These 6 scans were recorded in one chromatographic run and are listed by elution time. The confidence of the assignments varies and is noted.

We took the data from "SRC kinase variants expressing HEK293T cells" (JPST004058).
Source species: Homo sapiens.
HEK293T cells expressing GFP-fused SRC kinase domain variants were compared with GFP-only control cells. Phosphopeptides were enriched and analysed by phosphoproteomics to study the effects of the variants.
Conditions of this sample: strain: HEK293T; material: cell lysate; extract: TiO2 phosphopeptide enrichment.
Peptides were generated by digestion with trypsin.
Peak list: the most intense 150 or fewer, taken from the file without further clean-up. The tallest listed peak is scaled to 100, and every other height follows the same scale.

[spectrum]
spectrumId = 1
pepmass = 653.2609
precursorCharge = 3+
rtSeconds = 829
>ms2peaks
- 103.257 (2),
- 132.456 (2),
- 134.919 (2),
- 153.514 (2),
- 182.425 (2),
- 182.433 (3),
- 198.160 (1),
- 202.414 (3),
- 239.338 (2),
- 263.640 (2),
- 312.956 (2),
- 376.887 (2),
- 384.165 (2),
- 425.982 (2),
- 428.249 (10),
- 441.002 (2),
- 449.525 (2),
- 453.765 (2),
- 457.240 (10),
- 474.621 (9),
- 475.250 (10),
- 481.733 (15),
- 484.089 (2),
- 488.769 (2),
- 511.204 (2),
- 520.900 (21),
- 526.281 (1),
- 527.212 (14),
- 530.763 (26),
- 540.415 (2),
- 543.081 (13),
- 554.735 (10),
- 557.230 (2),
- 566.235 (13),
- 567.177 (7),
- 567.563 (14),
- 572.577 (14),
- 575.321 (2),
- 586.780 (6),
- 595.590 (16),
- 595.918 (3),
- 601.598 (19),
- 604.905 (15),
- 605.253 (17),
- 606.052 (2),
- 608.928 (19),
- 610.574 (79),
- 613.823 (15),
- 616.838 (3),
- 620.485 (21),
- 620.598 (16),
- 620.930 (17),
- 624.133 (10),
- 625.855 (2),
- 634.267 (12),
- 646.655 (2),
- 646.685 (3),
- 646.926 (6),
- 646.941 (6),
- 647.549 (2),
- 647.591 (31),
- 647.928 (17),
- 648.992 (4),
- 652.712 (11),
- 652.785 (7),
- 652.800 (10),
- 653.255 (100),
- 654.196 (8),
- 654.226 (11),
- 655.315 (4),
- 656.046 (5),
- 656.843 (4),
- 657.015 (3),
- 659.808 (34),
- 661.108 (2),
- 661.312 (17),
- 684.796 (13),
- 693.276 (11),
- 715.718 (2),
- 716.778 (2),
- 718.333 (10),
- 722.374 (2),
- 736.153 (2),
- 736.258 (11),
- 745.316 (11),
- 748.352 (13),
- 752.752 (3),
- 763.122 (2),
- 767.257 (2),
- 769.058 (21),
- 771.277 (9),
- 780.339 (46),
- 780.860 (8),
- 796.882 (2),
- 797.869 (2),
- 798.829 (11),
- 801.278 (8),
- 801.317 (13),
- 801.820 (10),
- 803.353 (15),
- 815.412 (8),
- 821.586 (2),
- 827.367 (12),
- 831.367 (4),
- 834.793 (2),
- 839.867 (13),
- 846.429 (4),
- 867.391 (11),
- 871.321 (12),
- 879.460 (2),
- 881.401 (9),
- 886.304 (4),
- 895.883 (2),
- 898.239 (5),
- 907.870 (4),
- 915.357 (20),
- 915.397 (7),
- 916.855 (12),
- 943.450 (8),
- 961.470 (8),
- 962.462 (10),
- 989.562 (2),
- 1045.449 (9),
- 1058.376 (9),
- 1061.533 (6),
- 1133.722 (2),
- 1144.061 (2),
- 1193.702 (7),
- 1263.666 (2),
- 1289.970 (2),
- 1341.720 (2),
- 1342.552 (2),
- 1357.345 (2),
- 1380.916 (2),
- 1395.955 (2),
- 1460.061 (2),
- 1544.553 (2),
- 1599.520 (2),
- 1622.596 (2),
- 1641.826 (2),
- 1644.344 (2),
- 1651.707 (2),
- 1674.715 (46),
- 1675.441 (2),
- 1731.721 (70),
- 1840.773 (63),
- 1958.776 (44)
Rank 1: none found

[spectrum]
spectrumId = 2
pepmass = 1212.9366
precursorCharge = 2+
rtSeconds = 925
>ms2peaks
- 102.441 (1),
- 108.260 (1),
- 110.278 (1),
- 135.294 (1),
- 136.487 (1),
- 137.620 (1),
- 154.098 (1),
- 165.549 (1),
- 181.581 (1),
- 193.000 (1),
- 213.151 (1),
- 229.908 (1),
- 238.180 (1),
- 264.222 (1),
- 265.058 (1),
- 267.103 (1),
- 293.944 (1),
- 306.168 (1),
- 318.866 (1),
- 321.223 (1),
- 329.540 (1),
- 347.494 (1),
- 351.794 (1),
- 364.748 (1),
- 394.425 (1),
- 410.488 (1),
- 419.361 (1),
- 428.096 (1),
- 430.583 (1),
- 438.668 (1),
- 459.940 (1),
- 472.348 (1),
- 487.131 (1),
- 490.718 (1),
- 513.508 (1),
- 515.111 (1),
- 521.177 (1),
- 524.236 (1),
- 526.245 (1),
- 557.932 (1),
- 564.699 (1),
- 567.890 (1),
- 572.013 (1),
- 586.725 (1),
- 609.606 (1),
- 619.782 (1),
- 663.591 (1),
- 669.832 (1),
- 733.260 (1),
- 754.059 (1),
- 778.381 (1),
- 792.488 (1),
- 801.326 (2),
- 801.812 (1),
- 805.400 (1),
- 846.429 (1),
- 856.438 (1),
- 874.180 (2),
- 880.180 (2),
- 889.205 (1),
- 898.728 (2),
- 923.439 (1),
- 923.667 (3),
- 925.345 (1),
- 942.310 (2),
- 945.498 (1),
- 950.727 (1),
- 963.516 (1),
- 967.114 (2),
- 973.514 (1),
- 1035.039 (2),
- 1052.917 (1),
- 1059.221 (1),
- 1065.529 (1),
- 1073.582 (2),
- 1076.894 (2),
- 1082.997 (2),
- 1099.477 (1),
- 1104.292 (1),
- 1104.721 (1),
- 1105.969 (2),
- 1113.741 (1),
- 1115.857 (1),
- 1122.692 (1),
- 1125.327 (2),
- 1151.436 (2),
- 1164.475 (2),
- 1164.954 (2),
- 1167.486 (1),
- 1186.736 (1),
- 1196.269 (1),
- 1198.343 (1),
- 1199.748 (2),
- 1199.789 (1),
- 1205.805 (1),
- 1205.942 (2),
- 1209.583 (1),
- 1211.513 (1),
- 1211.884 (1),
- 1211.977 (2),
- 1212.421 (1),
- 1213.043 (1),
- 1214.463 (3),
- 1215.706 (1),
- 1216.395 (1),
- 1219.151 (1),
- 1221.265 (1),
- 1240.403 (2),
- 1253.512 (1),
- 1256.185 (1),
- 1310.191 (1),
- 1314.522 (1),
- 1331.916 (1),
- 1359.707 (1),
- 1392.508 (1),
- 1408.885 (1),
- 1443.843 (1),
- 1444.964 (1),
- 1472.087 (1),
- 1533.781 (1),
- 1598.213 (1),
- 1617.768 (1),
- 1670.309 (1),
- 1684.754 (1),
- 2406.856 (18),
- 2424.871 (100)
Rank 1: unidentified

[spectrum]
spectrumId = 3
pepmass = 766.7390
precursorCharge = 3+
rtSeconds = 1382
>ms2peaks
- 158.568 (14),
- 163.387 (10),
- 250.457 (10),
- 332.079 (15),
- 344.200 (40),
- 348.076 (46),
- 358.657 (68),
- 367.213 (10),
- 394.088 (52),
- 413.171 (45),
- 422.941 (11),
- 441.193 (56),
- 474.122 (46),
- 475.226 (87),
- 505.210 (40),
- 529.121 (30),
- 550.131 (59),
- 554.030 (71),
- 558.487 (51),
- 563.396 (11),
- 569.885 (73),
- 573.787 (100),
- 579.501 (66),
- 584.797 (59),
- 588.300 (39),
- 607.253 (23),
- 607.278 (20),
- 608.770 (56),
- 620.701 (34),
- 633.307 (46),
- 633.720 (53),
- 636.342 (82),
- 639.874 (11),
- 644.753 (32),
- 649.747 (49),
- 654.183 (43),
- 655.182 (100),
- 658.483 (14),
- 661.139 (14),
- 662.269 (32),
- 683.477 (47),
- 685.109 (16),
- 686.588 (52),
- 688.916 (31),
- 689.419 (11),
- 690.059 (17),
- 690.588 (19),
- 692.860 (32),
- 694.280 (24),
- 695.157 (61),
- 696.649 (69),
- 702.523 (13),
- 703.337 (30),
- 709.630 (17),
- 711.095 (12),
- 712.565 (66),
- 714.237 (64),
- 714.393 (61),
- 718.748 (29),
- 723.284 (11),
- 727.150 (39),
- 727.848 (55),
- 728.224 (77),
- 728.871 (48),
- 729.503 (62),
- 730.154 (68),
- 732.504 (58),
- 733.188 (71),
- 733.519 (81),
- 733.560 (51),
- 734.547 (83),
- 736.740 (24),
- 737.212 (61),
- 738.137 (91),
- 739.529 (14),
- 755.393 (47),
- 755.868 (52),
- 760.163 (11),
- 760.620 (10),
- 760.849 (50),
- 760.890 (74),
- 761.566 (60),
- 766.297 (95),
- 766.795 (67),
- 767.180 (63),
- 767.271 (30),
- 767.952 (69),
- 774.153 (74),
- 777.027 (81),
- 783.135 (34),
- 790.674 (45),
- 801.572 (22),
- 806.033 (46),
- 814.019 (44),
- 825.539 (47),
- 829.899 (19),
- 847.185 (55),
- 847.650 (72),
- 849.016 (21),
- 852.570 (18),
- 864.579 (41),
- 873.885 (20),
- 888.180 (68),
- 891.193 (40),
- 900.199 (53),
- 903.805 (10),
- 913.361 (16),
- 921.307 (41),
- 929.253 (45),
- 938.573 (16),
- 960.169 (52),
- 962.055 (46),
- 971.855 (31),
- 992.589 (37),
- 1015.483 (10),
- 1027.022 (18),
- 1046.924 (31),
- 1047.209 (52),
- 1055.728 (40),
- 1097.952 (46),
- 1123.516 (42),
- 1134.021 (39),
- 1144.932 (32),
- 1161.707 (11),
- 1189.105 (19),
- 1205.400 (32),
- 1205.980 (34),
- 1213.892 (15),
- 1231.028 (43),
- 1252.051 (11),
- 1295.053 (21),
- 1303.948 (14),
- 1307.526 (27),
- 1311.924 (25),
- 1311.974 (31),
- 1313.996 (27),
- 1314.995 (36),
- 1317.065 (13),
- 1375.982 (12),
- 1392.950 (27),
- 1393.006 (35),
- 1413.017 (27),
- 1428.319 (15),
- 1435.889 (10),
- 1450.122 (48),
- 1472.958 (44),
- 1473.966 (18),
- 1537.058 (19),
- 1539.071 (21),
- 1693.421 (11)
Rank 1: none found

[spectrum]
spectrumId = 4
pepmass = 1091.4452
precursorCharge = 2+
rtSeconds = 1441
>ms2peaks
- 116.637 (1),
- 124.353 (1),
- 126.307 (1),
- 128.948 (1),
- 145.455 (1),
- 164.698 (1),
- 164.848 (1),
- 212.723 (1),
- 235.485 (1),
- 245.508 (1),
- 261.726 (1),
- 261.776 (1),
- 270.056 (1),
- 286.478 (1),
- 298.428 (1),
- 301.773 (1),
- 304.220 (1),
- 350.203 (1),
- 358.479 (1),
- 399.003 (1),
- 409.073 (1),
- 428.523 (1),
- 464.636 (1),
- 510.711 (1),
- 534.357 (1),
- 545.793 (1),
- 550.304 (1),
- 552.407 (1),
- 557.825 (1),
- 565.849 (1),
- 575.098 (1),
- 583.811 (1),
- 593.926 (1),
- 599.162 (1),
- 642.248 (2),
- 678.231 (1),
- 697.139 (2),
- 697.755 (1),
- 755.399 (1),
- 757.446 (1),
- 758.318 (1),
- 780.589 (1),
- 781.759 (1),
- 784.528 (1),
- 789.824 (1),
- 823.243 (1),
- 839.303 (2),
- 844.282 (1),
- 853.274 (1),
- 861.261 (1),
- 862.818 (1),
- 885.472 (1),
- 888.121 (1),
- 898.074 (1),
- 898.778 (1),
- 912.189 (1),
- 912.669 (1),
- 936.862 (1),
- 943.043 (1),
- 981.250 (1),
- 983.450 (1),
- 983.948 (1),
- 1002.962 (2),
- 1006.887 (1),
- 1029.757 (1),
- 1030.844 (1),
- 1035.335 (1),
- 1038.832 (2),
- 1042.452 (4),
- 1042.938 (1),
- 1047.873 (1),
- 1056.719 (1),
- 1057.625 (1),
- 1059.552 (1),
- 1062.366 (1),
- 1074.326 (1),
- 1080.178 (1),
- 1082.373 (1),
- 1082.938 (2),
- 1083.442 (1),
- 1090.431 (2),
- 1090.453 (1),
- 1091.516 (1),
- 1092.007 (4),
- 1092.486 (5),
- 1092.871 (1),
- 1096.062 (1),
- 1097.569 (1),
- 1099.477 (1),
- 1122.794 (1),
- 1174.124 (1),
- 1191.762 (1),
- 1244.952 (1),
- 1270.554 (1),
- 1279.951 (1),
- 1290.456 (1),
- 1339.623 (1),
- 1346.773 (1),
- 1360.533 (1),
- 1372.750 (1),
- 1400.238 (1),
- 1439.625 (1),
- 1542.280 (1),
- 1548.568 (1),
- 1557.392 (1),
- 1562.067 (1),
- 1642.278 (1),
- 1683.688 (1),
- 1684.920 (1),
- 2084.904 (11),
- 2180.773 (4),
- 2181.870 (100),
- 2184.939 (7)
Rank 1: no peptide assigned

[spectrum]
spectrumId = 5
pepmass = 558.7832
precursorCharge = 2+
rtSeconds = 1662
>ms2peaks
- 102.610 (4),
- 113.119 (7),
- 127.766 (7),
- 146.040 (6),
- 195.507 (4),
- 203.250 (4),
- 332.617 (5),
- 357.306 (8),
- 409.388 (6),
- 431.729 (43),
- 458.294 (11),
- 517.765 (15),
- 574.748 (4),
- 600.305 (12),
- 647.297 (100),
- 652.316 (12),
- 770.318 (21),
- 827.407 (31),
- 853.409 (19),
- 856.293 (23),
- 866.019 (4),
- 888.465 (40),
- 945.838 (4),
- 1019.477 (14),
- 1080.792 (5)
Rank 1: RVC[+57.0215]TNPVDR
P(correct): 0.50
Alternative assignments: none of these, probability 0.50
Fragment ions: 600.305 y5, 827.407 b7

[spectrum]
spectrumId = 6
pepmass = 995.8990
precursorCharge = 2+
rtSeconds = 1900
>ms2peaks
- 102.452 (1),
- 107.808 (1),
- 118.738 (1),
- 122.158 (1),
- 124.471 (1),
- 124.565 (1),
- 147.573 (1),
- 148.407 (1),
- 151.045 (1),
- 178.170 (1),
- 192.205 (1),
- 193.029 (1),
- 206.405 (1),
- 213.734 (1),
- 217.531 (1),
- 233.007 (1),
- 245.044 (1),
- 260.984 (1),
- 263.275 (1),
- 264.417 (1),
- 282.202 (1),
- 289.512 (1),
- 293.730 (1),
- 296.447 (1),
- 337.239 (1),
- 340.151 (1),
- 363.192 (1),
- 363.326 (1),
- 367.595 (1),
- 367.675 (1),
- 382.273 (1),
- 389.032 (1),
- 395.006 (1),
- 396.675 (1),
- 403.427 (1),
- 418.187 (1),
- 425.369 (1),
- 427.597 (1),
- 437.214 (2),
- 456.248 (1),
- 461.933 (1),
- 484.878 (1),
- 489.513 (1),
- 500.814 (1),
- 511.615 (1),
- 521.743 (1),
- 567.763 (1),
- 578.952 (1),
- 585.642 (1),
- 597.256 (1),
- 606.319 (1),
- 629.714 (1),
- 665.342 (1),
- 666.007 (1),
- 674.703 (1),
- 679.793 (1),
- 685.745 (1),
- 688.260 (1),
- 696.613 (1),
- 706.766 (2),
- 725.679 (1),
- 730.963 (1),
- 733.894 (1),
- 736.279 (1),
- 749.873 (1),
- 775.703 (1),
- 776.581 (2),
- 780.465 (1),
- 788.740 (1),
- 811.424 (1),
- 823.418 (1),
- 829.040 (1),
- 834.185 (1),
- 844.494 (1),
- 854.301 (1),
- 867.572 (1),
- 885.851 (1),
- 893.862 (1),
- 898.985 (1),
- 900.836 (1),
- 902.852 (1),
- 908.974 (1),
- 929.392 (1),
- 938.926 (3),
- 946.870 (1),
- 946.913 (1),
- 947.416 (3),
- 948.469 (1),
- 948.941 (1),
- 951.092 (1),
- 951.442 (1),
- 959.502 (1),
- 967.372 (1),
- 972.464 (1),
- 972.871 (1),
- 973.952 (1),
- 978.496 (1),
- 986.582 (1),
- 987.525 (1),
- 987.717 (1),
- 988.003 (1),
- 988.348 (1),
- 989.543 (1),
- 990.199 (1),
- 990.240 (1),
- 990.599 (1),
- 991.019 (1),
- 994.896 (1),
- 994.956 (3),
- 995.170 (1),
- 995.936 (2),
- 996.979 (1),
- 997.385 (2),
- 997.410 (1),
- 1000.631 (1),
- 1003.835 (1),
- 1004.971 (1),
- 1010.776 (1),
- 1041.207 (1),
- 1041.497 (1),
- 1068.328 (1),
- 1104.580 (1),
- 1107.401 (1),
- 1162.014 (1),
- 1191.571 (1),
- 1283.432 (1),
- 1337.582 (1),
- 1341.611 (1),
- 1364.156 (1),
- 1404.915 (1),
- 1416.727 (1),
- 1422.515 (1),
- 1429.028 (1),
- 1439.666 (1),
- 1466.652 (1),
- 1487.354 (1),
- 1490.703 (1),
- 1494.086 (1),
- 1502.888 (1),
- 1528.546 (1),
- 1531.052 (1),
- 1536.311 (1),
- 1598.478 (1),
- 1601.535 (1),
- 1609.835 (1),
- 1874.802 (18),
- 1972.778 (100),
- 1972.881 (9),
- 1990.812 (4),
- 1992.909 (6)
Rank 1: not identified